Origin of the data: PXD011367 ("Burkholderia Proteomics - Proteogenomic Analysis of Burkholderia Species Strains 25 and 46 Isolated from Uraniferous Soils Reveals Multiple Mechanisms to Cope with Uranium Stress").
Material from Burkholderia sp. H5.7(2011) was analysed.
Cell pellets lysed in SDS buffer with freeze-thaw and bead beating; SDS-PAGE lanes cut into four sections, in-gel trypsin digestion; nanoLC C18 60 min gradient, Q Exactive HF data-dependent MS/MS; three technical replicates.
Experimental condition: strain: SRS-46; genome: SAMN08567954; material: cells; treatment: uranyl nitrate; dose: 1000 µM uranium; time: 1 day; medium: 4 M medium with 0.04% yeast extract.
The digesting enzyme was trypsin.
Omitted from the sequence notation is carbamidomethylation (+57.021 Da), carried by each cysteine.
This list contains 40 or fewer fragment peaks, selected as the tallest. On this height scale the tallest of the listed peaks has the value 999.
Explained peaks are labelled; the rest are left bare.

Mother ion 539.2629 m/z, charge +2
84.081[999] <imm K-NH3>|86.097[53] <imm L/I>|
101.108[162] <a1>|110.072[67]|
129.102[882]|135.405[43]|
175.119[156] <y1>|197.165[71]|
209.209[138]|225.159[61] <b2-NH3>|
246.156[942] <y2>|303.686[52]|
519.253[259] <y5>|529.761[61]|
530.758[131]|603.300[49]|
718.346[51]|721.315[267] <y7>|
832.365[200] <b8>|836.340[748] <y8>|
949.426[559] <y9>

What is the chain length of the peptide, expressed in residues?
10 amino acid residues.

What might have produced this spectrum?
  KLDSDASDAR	0.99

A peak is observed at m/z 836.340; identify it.
The m/z 836.340 peak is y8, meaning the last 8 residues (DSDASDAR), charge 1+.